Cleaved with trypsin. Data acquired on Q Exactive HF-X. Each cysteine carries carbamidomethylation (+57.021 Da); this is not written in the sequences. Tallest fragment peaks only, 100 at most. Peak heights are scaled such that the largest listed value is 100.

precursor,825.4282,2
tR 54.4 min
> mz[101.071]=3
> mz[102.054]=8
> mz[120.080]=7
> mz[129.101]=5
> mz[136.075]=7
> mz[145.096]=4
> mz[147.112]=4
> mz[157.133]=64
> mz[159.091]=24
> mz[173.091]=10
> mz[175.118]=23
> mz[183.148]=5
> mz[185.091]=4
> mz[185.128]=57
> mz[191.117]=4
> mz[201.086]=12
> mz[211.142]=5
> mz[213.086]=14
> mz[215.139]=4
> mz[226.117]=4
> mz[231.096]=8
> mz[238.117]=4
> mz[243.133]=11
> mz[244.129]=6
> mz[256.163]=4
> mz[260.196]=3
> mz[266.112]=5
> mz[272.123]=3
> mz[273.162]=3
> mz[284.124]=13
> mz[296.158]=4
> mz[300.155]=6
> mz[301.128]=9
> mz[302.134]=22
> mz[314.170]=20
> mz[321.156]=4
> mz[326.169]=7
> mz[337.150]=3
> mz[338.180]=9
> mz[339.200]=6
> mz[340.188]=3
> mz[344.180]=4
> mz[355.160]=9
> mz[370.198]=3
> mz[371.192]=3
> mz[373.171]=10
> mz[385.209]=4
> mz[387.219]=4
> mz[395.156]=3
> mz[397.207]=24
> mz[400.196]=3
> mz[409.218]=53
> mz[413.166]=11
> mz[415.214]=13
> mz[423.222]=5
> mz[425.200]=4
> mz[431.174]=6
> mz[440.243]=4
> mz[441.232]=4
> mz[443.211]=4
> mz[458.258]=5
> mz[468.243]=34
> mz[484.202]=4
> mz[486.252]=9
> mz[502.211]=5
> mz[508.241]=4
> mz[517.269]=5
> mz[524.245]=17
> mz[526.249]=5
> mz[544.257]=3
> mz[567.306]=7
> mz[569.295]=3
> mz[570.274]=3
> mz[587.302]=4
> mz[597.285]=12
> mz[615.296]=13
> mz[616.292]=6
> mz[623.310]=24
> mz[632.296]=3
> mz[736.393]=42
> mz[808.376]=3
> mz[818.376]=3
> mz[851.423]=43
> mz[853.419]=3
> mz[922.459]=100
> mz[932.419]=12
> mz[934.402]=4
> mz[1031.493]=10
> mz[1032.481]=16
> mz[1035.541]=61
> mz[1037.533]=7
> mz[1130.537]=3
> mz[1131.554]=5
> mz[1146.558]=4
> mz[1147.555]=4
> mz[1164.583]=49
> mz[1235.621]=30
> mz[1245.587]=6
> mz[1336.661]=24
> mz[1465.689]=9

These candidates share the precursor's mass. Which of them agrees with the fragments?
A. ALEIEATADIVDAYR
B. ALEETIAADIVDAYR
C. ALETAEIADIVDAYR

Candidate C. Matches (b and y ions) = 12 for A, 14 for B and 17 for C.

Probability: 90%
What each peak is: 102.054 [Imm-E]; 136.075 [Imm-Y]; 145.096 [internal TA-CO]; 157.133 [a2]; 173.091 [internal TA]; 175.118 [y1]; 185.128 [b2]; 201.086 [internal AE]; 213.086 [internal ET-H2O]; 215.139 [internal LE-CO]; 231.096 [internal ET]; 243.133 [internal LE]; 284.124 [internal ETA-H2O]; 296.158 [b3-H2O]; 300.155 [internal IAD]; 302.134 [internal ETA]; 314.170 [b3]; 321.156 [y2-NH3]; 326.169 [internal LET-H2O]; 338.180 [y2]; 344.180 [internal LET]; 385.209 [internal AEIA]; 387.219 [a4]; 397.207 [b4-H2O]; 409.218 [y3]; 415.214 [b4]; 431.174 [internal ETAE]; 443.211 [internal DIVD]; 458.258 [a5]; 468.243 [b5-H2O]; 486.252 [b5]; 524.245 [y4]; 587.302 [a6]; 597.285 [b6-H2O]; 615.296 [b6]; 623.310 [y5]; 736.393 [y6]; 851.423 [y7]; 922.459 [y8]; 1035.541 [y9]; 1147.555 [y10-NH3]; 1164.583 [y10]; 1235.621 [y11]; 1336.661 [y12]
Probable co-eluting peptide: AFWNVVNWDEAAAR, 2+, precursor 824.90. Ions: 517.269 [y5]; 632.296 [y6]; 818.376 [y7]; 932.419 [y8]